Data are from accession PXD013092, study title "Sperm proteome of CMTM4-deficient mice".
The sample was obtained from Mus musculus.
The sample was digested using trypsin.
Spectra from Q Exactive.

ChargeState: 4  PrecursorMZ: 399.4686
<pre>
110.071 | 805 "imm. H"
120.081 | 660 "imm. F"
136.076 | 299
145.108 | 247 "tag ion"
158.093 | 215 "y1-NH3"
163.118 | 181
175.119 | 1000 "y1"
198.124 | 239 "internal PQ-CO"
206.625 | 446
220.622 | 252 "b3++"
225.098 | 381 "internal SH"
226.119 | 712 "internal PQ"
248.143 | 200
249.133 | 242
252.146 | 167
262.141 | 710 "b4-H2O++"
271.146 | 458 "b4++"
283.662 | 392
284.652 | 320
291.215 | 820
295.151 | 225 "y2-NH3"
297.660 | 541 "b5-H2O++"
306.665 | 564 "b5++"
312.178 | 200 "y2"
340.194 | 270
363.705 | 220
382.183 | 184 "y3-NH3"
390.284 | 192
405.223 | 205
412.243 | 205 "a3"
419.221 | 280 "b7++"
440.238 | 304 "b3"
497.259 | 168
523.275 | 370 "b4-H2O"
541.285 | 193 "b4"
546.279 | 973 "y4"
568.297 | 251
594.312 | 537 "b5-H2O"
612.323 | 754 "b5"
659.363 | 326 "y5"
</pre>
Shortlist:
1. [iTRAQ4plex]-ASHTAPQVLFSHR [confident]
Modifications: an iTRAQ 4-plex tag on the N-terminus | Cleavages seen: 8 of 12 | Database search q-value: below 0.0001 | Organism: Mus musculus | Observed mass: 1593.845 Da